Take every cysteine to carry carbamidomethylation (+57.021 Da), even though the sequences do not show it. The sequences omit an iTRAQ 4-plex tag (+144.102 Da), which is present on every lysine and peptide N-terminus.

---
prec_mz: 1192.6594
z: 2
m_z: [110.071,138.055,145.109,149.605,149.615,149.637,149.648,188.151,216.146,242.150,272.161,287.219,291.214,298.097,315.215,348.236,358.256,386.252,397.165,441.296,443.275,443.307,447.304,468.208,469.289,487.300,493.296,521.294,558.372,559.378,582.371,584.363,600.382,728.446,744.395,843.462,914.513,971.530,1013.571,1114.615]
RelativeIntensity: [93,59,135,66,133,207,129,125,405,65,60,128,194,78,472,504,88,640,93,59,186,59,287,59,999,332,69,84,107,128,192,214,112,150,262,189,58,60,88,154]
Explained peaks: 291.214 (y1 +K); 348.236 (y2 +G); 447.304 (y3 +V); 584.363 (y4 +H); 744.395 (y5 +C); 843.462 (y6 +V); 1013.571 (y8 +GI); 1114.615 (y9 +T); 216.146 (b1 +A); 315.215 (b2 +V); 386.252 (b3 +A); 487.300 (b4 +T); 600.382 (b5 +L); 728.446 (b6 +Q); 914.513 (b8 +GE); 971.530 (b9 +G); 469.289 (b4-H2O); 582.371 (b5-H2O); 188.151 (a1); 287.219 (a2); 358.256 (a3); 242.150 (int LQ); 272.161 (int VAT); 298.097 (int CH); 397.165 (int VCH); 110.071 (immonium H); 145.109 (intact tag)
Hits:
1) AVATLQGEGLSVTGIVCHVGK (confidence 99%)
Modifications: only the fixed ones; Chemical formula: C98[13C]6H178N28[15N]2O31S; Monoisotopic mass: 2383.3137 Da; Mass error: -4.0 ppm; Explained intensity: 82%; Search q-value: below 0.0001; Source protein: Dehydrogenase/reductase SDR family member 4 (Dhrs4, Q99LB2); Location: 73-93; Protein's organism: Mus musculus; Order not fixed by the main ion series: G7-E8, L10-V12, G14-I15

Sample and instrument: Sampled organism(s): Mus musculus. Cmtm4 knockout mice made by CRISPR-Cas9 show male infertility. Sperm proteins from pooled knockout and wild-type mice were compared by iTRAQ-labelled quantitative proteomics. Digested with trypsin. Which instrument? Q Exactive.